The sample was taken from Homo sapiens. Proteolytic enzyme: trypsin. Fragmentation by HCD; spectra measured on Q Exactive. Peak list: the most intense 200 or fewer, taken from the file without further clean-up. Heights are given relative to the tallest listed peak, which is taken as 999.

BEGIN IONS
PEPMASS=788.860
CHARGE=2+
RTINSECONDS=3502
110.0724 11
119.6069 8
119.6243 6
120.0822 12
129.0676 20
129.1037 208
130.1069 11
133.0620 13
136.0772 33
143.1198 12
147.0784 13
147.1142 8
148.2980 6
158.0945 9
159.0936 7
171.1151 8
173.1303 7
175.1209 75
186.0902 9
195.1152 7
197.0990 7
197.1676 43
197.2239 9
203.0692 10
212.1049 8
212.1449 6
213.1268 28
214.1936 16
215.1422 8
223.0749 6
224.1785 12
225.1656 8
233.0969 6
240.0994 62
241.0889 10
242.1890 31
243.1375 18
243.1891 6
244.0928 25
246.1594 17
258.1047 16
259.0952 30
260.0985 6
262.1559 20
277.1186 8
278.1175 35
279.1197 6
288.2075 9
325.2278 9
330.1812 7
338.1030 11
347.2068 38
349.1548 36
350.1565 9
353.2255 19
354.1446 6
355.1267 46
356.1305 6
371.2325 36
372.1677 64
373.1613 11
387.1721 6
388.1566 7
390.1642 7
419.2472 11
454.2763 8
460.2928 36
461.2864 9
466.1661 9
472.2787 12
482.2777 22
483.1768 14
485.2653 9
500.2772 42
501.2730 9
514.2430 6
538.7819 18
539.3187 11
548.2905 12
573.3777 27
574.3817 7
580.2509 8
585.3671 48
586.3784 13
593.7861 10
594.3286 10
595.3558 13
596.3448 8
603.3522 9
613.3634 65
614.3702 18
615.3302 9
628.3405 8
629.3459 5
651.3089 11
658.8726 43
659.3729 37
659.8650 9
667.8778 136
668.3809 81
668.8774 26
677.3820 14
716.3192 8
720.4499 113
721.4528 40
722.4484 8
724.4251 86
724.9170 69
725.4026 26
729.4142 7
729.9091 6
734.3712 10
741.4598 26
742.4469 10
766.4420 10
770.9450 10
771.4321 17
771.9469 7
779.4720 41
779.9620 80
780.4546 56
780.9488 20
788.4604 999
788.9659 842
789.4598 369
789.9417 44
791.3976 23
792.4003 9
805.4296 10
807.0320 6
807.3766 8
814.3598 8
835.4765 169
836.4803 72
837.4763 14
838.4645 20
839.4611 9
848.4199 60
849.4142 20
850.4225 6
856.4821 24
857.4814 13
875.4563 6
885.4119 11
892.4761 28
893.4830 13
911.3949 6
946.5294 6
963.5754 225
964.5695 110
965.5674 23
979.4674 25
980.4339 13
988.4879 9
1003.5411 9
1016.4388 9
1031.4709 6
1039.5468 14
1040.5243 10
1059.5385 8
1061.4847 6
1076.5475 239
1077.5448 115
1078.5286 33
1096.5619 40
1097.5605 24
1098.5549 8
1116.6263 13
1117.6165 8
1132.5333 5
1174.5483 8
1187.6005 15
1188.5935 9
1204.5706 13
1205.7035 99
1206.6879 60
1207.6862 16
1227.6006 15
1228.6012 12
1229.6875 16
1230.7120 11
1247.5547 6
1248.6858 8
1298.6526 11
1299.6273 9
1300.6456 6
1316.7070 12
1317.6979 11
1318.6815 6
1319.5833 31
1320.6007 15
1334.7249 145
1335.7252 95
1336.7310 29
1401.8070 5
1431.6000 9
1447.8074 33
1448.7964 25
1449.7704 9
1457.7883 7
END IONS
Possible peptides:
1. EQDQPMGGWEMIR (0.90)
Backbone bonds with an ion: 10 of 12 | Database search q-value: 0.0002 | Protein: Lamin-B1 (LMNB1, P20700) | Organism: Homo sapiens | Neutral mass: 1575.705 Da
Peak annotations: 158.0945 y1-NH3; 159.0936 W immonium; 175.1209 y1; 240.0994 b2-H2O; 258.1047 b2; 288.2075 y2; 355.1267 b3-H2O; 356.1305 b3-H2O isotope; 419.2472 y3; 483.1768 b4-H2O; 548.2905 y4; 580.2509 b5-H2O; 593.7861 y10-H2O 2+; 651.3089 y11-H2O 2+; 734.3712 y5; 791.3976 y6; 792.4003 y6 isotope; 848.4199 y7; 979.4674 y8; 1204.5706 y10; 1319.5833 y11